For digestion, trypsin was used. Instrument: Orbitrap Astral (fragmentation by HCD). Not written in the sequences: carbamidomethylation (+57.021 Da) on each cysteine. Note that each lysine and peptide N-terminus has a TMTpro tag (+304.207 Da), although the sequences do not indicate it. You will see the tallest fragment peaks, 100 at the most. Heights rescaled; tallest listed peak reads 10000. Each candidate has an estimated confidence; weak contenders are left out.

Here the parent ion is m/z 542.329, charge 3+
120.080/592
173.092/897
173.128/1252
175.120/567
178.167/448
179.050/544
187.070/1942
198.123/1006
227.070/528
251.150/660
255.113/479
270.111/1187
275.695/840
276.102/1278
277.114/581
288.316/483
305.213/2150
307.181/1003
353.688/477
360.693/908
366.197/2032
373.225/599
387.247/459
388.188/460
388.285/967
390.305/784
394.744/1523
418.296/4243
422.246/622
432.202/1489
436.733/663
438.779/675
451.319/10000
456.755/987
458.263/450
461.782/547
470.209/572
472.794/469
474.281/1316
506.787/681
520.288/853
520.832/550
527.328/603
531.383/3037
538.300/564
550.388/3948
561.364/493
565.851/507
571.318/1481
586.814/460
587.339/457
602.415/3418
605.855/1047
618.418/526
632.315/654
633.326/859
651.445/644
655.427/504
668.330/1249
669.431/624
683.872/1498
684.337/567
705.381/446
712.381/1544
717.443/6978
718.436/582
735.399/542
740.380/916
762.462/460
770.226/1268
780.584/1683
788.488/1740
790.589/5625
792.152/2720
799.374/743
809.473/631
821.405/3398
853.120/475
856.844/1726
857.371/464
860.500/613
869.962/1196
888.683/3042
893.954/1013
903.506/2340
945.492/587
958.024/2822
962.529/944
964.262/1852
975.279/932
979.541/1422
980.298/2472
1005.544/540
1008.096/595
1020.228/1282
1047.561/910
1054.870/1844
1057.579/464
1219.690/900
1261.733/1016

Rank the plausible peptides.
IIADADATVK (confidence 0.99)

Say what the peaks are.
y2(2+)	275.695
intact tag	305.213
a1	390.305
b1	418.296
y1	451.319
b2	531.383
y2	550.388
b3	602.415
y3	651.445
b4	717.443
b5	788.488
b6	903.506
y7-H2O	1005.544
b8-H2O	1057.579